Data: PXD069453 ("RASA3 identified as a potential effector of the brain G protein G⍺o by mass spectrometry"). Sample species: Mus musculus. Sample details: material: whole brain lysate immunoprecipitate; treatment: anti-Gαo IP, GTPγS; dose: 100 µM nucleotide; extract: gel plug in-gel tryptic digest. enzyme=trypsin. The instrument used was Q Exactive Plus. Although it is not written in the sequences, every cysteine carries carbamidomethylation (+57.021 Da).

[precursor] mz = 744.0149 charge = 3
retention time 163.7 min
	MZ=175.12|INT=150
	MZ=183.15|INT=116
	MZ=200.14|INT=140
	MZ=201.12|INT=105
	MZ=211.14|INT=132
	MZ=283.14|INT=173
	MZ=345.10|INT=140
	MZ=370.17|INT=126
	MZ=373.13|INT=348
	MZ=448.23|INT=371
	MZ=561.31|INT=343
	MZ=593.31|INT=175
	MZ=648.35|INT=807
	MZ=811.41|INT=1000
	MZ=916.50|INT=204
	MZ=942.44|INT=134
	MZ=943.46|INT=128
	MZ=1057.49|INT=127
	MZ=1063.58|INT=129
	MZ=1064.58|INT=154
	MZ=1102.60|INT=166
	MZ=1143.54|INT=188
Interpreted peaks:
y(1)+ +R	175.12
y(4)+ +MAA	448.23
y(5)+ +I	561.31
y(6)+ +S	648.35
y(7)+ +Y	811.41
y(8)+ +M	942.44
y(10)+ +SN	1143.54
y(18)++	943.46
b(4)+	345.10
IS internal	201.12
PGGA internal	283.14
Peptide: DGDGIFSPGGAISNMYSIMAAR (confidence 90%)
Formula: C95H148N26O32S2
Share of listed intensity explained: 66%
Backbone bonds with an ion: 8 of 21
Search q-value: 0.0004
Source protein: Glutamate decarboxylase 1 (Gad1, P48318)
Location: 242-263
Observed mass: 2229.023 Da